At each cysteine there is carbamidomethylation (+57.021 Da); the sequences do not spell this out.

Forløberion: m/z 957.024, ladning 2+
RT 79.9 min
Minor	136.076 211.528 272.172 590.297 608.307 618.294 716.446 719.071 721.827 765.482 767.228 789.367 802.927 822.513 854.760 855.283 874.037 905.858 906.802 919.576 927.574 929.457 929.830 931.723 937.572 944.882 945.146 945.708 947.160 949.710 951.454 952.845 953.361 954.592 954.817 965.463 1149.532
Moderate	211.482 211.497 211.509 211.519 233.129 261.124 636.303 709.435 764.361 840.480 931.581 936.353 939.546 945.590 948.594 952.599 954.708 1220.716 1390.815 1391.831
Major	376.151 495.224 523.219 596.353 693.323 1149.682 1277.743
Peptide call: (+26.02)-YADFIGAPLVMLPVQPR
Chance of being right: 90%
Modifications: an acetaldehyde adduct on the N-terminus; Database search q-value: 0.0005; Source protein: Slr6012 protein (slr6012, Q6YRT3); Measured neutral mass: 1912.033 Da
Peak identities:
136.076 Y immonium
233.129 a2
261.124 b2
272.172 y2
376.151 b3
495.224 a4
523.219 b4
596.353 y5
608.307 a5
618.294 b5-H2O
636.303 b5
693.323 b6
709.435 y6
764.361 b7
840.480 y7
939.546 y8
1149.682 y10
1220.716 y11
1277.743 y12
1390.815 y13

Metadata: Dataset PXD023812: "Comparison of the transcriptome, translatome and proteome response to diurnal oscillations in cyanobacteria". The specimen is from Synechocystis sp. PCC 6803 substr. GT-I. Experimental condition: strain: PCC 6803 substrain GT-I; material: cells; medium: BG-11; setting: turbidostat photobioreactor, artificial day-night light regime, 7% CO2. Digestion: trypsin. Mass spectrometer Q Exactive HF, fragmentation HCD.